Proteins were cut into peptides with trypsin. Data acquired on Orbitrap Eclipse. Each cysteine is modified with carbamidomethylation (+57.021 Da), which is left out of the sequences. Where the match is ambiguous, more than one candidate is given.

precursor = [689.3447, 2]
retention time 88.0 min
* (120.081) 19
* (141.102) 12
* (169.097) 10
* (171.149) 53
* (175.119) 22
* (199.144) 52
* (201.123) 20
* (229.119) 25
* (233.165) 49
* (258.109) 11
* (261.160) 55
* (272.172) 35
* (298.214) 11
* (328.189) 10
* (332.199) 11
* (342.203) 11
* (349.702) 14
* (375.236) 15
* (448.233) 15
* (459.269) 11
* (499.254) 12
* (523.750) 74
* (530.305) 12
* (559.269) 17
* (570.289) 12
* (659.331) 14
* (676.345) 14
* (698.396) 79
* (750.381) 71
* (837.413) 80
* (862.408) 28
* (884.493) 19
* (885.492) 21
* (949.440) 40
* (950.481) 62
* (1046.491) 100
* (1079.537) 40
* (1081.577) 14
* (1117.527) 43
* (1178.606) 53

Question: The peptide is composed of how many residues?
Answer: Number of residues: 12.

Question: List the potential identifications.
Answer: IFAPSGELDWSR [almost certain]

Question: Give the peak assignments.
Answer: 120.081 (F immonium) | 175.119 (y1) | 233.165 (a2) | 261.160 (b2) | 332.199 (b3) | 448.233 (y3) | 523.750 (y9++) | 559.269 (y10++) | 676.345 (y5) | 862.408 (y7) | 949.440 (y8) | 1046.491 (y9) | 1117.527 (y10)

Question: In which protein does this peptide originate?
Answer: Uncharacterized protein Rv1502 (Rv1502, P9WLW7), residues 9 to 20.